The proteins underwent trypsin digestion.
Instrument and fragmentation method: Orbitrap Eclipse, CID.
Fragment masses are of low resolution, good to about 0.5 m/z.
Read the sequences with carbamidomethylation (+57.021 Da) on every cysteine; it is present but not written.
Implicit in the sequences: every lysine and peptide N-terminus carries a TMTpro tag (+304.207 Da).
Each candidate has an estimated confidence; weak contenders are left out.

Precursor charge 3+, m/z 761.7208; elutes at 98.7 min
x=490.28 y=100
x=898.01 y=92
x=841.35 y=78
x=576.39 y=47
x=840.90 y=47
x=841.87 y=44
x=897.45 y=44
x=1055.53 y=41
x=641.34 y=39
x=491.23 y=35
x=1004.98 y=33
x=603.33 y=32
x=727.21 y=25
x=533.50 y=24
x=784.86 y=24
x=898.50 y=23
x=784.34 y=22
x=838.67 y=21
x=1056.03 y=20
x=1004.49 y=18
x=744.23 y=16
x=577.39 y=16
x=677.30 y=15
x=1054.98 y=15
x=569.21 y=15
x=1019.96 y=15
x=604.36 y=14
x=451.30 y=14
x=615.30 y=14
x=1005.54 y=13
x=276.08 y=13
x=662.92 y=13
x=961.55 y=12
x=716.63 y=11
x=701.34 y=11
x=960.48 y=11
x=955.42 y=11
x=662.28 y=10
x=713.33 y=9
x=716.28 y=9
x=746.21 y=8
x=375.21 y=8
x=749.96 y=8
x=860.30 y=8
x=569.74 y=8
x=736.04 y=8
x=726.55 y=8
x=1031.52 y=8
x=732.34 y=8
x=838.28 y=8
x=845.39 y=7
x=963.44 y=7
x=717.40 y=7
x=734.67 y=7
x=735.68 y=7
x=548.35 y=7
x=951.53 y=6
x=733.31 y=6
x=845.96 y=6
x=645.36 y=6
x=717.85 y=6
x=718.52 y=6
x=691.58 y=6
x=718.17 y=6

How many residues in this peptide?
18 amino acid residues.

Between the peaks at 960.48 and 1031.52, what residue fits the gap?
The distance between the peaks is 71.04, which fits the residue mass of alanine (A), 71.04.

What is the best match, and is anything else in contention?
1. SLAPFMDADADEILDVTR 99%

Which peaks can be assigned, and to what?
{"y2": 276.08, "y3": 375.21, "y4": 490.28, "y5": 603.33, "y6": 716.63, "y8": 960.48, "y9": 1031.52, "y13^2": 732.34, "b3": 576.39, "b6": 951.53, "b10^2": 662.28, "b12^2": 784.86, "b13^2": 841.35, "b14^2": 897.45, "b15^2": 955.42, "b16^2": 1004.98, "b17^2": 1054.98, "a3": 548.35, "y4 isotope": 491.23, "b3 isotope": 577.39, "y5 isotope": 604.36}